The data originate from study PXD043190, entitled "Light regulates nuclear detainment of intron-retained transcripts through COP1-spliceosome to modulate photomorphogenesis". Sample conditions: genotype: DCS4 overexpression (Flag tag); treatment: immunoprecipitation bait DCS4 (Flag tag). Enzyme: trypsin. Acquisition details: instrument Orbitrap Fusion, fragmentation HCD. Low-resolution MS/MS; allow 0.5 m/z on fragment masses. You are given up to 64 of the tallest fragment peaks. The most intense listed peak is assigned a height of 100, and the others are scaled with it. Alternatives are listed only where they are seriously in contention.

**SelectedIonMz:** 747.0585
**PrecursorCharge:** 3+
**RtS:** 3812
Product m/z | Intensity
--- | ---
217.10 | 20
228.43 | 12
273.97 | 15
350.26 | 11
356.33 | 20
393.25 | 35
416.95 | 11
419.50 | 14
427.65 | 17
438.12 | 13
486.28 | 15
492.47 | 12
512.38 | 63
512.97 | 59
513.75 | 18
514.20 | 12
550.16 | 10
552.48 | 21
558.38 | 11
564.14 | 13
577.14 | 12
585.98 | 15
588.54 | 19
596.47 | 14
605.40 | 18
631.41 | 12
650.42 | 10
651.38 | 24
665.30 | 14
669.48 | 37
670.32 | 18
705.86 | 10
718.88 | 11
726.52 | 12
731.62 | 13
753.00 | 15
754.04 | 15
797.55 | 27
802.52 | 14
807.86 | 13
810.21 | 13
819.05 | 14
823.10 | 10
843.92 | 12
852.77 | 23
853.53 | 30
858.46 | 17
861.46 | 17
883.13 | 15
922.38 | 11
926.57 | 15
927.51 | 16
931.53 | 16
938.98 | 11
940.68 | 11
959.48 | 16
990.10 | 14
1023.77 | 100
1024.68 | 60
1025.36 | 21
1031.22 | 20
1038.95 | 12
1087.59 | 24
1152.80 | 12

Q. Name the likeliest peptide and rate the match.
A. KQVVDVPSSFEPEASFVVFK
Conf.: almost certain, 99%
Lower-ranked matches: nothing close

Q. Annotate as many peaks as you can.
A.
1023.77	y9+
512.38	y9++
1024.68	y9+ isotope
669.48	b6+
393.25	y3+
853.53	b8+
797.55	y7+
1087.59	b10+
356.33	b3+
670.32	b6+ isotope
926.57	y8+
726.52	y6+
492.47	y4+
228.43	b4++
577.14	y10++
1152.80	y10+
940.68	b9+
650.42	y11++